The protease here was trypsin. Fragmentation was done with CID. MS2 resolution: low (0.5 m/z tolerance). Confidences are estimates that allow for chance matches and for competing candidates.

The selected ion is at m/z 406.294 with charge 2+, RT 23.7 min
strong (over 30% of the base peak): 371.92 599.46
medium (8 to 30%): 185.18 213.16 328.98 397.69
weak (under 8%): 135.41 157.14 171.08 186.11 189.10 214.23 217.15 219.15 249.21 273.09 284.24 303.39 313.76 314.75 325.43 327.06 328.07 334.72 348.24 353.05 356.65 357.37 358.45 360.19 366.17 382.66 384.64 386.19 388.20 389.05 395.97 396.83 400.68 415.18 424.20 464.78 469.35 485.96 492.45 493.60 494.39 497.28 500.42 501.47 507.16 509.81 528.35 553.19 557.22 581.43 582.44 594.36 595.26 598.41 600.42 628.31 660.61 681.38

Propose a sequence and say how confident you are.
VIALK(+6)AGK(+6)
Confidence in the match: 95%

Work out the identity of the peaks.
{"528.35": "y5", "599.46": "y6", "213.16": "b2", "284.24": "b3", "581.43": "y6-H2O", "185.18": "a2", "600.42": "y6 iso1"}

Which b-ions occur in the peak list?
b2 and b3.